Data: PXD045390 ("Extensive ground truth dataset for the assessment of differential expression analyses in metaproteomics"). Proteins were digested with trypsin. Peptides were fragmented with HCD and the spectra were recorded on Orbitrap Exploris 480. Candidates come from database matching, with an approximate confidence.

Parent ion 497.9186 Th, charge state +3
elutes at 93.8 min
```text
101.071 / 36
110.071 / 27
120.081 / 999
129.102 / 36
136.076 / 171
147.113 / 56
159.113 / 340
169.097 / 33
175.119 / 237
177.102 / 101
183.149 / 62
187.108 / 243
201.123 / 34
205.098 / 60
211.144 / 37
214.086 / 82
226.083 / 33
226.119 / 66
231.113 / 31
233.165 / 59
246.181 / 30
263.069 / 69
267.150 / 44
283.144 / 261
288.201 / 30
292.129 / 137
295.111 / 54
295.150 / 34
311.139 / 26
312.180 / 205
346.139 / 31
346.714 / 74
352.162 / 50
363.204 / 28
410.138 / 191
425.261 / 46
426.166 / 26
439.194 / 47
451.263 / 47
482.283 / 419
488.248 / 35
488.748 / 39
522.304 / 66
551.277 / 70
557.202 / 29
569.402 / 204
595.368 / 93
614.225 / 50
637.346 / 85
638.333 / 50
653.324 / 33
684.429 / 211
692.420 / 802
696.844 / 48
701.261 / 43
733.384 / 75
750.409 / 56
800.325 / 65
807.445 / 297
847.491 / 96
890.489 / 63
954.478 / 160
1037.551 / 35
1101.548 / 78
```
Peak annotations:
  175.119 y1 +R
  312.180 y2 +H
  425.261 y3 +I
  482.283 y4 +G
  595.368 y5 +L
  692.420 y6 +P
  346.714 y6^2
  807.445 y7 +D
  954.478 y8 +M(+15.99)
  1101.548 y9 +F
  551.277 y9^2
  653.324 y11^2 +GF
  696.844 y12^2 +S
  187.108 b2 +VS
  800.325 b7
  295.150 y2-NH3
  890.489 y8-CH4SO
  1037.551 y9-CH4SO
  169.097 b2-H2O
  226.119 b3-H2O
  159.113 a2
  177.102 int GF-CO
  183.149 int PL-CO
  205.098 int GF
  211.144 int PL
  263.069 int M(+15.99)D
  292.129 int SGF
  295.111 int FM(+15.99)
  352.162 int GFF
  410.138 int FM(+15.99)D
  439.194 int SGFF
  557.202 int FFM(+15.99)D
  110.071 immonium H
  120.081 immonium F
Call: VSGFFM(+15.99)DPLGIHR, 0.99
Elemental formula: C68H102N18O18S
Theoretical neutral mass: 1490.7340 Da
Precursor error: -0.0 ppm
Share of listed intensity explained: 72%
Cleavages seen: 11 of 12
Observed mass: 1490.734 Da
Likely also present: FYDPLLVK [z=2] - y1 147.113, y2 246.181, b2 311.139, b3 426.166, y5 569.402, y6 684.429, y7 847.491